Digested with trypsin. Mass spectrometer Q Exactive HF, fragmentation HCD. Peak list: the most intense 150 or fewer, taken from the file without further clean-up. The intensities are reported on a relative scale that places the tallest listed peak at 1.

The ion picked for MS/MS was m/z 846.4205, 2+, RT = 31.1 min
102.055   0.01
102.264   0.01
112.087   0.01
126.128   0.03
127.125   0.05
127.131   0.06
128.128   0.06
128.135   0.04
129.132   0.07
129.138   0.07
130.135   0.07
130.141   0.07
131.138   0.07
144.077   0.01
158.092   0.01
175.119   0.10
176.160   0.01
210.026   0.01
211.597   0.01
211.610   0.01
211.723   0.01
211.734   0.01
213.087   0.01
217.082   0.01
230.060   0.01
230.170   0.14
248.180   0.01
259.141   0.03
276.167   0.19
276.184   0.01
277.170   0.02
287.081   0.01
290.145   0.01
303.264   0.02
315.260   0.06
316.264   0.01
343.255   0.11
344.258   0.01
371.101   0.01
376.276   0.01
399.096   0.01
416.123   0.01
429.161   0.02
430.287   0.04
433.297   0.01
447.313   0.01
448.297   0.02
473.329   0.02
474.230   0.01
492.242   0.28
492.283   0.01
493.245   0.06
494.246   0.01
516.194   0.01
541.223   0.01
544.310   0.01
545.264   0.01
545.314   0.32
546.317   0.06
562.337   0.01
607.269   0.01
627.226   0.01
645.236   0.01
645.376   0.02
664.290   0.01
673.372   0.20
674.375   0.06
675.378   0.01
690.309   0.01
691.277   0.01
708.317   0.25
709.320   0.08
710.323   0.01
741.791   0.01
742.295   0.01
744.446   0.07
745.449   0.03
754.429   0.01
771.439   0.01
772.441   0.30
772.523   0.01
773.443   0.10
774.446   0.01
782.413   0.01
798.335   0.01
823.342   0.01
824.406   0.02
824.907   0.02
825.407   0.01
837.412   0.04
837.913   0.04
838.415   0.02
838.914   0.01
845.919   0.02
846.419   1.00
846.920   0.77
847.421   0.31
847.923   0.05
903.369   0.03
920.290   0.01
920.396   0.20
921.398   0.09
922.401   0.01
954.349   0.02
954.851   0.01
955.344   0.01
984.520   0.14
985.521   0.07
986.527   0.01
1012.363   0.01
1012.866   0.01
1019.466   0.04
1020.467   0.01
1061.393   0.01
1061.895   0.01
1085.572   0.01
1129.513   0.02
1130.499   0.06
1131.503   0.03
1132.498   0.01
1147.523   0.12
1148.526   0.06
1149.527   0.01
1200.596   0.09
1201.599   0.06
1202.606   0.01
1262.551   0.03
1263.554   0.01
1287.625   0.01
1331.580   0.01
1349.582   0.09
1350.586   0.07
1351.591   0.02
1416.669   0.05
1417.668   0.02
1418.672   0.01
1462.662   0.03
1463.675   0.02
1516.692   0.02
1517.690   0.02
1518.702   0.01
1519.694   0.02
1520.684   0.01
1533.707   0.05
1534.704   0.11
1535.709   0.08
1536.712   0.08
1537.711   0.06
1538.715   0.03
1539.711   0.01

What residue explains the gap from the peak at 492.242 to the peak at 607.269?
gap=115.027; residue=aspartate (D); residue mass=115.027

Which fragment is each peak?
175.119,y(1)
276.167,y(2)
492.242,y(4)
607.269,y(5)
708.317,y(6)
823.342,y(7)
920.396,y(8)
1019.466,y(9)
1147.523,y(10)
1262.551,y(11)
1349.582,y(12)
343.255,b(1)
430.287,b(2)
545.314,b(3)
673.372,b(4)
772.441,b(5)
984.520,b(7)
1085.572,b(8)
1200.596,b(9)
1287.625,b(10)
1416.669,b(11)
158.092,y(1)-NH3
259.141,y(2)-NH3
474.230,y(4)-H2O
690.309,y(6)-H2O
903.369,y(8)-NH3
1129.513,y(10)-H2O
1130.499,y(10)-NH3
1331.580,y(12)-H2O
754.429,b(5)-H2O
315.260,a(1)
645.376,a(4)
744.446,a(5)
837.412,precursor-H2O^2+
846.419,precursor^2+
213.087,int(PD)
217.082,int(DT)
429.161,int(PDTD)
516.194,int(PDTDS)
645.236,int(PDTDSE)
102.055,imm. E
112.087,imm. R-NH3
230.170,intact tag
126.128,reporter ion
127.125,reporter ion
127.131,reporter ion
128.128,reporter ion
128.135,reporter ion
129.132,reporter ion
129.138,reporter ion
130.135,reporter ion
130.141,reporter ion
131.138,reporter ion
277.170,y(2) iso1
316.264,a(1) iso1
344.258,b(1) iso1
493.245,y(4) iso1
494.246,y(4) iso2
546.317,b(3) iso1
674.375,b(4) iso1
675.378,b(4) iso2
709.320,y(6) iso1
710.323,y(6) iso2
745.449,a(5) iso1
773.443,b(5) iso1
774.446,b(5) iso2
837.913,precursor-H2O^2+ iso1
838.415,precursor-H2O^2+ iso2
838.914,precursor-H2O^2+ iso3
846.920,precursor^2+ iso1
847.421,precursor^2+ iso2
847.923,precursor^2+ iso3
921.398,y(8) iso1
922.401,y(8) iso2
985.521,b(7) iso1
986.527,b(7) iso2
1020.467,y(9) iso1
1131.503,y(10)-NH3 iso1
1132.498,y(10)-NH3 iso2
1148.526,y(10) iso1
1149.527,y(10) iso2
1201.599,b(9) iso1
1202.606,b(9) iso2
1263.554,y(11) iso1
1350.586,y(12) iso1
1351.591,y(12) iso2
1417.668,b(11) iso1
1418.672,b(11) iso2

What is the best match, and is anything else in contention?
- (+229.16)-LSDQVPDTDSETR, secure, 99%

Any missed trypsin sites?
Missed sites: 0.

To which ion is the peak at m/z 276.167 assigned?
The m/z 276.167 peak is y(2), meaning the last 2 residues (TR), charge 1+.

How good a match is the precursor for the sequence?
The m/z should be 846.4179 in theory, so the error is +3.1 ppm.